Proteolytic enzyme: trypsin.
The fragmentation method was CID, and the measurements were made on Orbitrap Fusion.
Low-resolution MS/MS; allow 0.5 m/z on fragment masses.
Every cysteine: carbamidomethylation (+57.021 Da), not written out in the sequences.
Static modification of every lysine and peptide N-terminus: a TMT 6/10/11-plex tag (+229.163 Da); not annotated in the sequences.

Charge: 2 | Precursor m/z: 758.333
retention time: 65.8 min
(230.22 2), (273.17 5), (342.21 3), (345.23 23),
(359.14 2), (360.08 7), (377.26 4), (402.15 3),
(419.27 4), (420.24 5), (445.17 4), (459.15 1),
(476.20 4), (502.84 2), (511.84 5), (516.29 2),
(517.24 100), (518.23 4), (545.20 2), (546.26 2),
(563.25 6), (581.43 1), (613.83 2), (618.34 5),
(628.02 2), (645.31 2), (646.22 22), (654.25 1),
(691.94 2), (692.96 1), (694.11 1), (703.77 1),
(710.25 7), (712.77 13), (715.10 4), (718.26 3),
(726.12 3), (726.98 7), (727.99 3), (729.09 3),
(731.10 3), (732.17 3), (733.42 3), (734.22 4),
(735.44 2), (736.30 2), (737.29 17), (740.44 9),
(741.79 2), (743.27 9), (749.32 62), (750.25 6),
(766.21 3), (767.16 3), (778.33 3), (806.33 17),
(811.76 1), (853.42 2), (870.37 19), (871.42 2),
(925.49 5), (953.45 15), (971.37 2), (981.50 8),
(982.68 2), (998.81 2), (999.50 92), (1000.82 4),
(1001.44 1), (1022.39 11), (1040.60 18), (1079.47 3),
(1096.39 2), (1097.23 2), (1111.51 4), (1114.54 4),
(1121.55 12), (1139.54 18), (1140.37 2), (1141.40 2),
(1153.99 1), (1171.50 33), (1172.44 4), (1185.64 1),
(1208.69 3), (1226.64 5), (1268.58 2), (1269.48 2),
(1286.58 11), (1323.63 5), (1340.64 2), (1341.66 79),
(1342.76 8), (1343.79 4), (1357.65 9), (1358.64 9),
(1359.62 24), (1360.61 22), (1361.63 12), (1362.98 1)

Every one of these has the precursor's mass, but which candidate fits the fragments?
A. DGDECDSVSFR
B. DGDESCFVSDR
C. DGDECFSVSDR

DGDECFSVSDR, choice C.

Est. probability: 99%
Identified fragments:
377.26,y3+
476.20,y4+
563.25,y5+
870.37,y7+
999.50,y8+
1114.54,y9+
1171.50,y10+
345.23,b1+
402.15,b2+
517.24,b3+
646.22,b4+
806.33,b5+
953.45,b6+
1040.60,b7+
1139.54,b8+
1226.64,b9+
1341.66,b10+
360.08,y3-NH3+
853.42,y7-NH3+
981.50,y8-H2O+
1096.39,y9-H2O+
1022.39,b7-H2O+
1121.55,b8-H2O+
1323.63,b10-H2O+
618.34,a4+
778.33,a5+
1111.51,a8+
749.32,precursor-H2O++
518.23,b3+ M+1
871.42,y7+ M+1
982.68,y8-H2O+ M+1
1097.23,y9-H2O+ M+1
1140.37,b8+ M+1
1172.44,y10+ M+1
1342.76,b10+ M+1